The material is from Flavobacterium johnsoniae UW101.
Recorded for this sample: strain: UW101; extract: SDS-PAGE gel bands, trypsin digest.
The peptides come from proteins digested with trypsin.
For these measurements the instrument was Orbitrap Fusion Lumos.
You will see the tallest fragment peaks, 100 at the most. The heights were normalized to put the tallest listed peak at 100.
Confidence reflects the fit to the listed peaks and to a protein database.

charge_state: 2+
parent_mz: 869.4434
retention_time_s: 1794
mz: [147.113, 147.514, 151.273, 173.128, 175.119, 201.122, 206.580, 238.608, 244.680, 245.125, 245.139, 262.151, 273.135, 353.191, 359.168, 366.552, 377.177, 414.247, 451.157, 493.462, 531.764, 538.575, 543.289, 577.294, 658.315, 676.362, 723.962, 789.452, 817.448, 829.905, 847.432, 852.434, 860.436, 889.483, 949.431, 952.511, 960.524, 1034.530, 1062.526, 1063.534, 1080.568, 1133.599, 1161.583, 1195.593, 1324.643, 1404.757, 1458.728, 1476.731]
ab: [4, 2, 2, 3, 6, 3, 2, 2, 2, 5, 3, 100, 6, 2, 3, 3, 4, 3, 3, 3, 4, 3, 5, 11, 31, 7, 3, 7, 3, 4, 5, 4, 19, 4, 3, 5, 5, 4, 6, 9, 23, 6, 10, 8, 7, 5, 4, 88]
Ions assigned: 175.12 (y(1) +R), 262.15 (y(2) +S), 377.18 (y(3) +D), 577.29 (y(5) +SL), 676.36 (y(6) +V), 789.45 (y(7) +L), 952.51 (y(8) +Y), 1080.57 (y(9) +Q), 1195.59 (y(10) +D), 1324.64 (y(11) +E), 201.12 (b(2) +VT), 414.25 (b(4) +GR), 543.29 (b(5) +E), 658.32 (b(6) +D), 949.43 (b(8) +QY), 1062.53 (b(9) +L), 531.76 (b(9)(2+)), 1161.58 (b(10) +V), 1476.73 (b(13) +SLD), 245.13 (y(2)-NH3), 359.17 (y(3)-H2O), 1063.53 (y(9)-NH3), 1458.73 (b(13)-H2O), 173.13 (a(2)), 1034.53 (a(9)), 1133.60 (a(10)), 860.44 (p-H2O(2+))
Candidate peptides:
* VTGREDQYLVSLDSR, probability 99%
Modifications: none; Calculated monoisotopic mass: 1736.8693 Da; Matched intensity: 84%; Bond coverage: 11 of 14; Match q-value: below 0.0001; Source protein: NAD kinase (nadK, A5FJ93); Measured neutral mass: 1736.872 Da; Order not fixed by the main ion series: V1-T2, G3-R4, S11-L12